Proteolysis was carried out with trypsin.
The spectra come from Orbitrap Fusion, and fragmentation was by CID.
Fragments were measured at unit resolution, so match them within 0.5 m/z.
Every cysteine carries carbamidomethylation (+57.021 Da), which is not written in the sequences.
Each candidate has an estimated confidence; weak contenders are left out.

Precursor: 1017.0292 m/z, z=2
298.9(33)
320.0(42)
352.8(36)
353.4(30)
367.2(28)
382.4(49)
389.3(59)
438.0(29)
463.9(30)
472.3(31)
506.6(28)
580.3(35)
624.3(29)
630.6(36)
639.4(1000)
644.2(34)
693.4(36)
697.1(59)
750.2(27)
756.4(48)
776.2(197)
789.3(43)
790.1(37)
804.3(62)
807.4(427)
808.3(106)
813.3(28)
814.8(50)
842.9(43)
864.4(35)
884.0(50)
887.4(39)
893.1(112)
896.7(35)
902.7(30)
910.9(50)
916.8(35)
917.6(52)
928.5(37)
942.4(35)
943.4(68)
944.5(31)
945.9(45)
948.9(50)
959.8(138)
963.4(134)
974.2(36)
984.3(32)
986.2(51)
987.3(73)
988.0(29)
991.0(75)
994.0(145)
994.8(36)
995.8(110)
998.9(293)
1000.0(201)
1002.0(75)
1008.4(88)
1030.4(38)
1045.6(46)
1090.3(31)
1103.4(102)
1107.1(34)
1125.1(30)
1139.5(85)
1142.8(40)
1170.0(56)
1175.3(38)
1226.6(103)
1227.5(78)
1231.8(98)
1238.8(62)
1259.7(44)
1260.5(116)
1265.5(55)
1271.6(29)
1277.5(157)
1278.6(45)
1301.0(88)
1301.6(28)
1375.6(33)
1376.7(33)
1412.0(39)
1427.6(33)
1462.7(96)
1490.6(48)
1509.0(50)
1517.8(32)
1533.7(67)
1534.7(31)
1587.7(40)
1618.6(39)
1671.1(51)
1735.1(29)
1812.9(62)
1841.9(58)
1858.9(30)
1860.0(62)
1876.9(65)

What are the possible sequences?
LQGLAASDWQRPTAFSER (secure, 99%)

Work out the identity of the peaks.
  807.4 y7
  963.4 y8
  1277.5 y10
  639.4 y10++
  776.2 y13++
  756.4 b8
  942.4 b9
  1226.6 b11
  1858.9 b17
  789.3 y7-H2O
  1259.7 y10-H2O
  1260.5 y10-NH3
  1375.6 y11-NH3
  1462.7 y12-NH3
  1533.7 y13-NH3
  624.3 b7-NH3
  1841.9 b17-NH3
  808.3 y7 13C
  1227.5 b11 13C
  1278.6 y10 13C
  1376.7 y11-NH3 13C
  1534.7 y13-NH3 13C